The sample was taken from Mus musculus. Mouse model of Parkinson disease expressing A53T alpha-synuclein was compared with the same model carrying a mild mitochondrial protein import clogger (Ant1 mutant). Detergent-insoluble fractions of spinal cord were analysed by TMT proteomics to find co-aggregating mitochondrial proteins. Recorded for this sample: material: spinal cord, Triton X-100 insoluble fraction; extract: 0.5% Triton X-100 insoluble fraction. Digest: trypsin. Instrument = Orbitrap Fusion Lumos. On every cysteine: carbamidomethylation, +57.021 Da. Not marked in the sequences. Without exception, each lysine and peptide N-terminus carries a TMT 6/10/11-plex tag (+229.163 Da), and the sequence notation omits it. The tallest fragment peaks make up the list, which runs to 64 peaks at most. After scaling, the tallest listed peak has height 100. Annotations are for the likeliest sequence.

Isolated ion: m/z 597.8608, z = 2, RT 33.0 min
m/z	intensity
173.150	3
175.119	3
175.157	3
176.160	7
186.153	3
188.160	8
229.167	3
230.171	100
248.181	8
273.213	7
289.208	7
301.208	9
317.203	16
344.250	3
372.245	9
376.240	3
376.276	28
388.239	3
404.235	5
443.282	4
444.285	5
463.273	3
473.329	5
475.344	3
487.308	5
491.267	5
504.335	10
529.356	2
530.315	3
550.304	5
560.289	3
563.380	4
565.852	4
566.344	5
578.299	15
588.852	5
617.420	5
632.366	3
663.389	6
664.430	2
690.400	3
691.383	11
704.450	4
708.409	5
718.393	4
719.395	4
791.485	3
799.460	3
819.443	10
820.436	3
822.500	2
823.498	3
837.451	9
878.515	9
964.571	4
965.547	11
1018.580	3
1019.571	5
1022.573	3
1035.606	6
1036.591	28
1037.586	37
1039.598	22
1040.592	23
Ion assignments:
376.276  y1
504.335  y2
617.420  y3
704.450  y4
791.485  y5
878.515  y6
317.203  b1
404.235  b2
491.267  b3
578.299  b4
691.383  b5
819.443  b6
487.308  y2-NH3
560.289  b4-H2O
289.208  a1
376.240  a2
463.273  a3
550.304  a4
663.389  a5
588.852  precursor-H2O(2+)
230.171  cleaved tag
Candidates:
#1 SSSSLQK, probability 99%
Modifications: only the fixed ones | Formula: C45[13C]8H93N11[15N]2O17 | Mass error: +4.1 ppm | Bonds covered: 6 of 6 | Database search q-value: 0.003 | Termini: one end was not made by the enzyme | Order taken from the database: none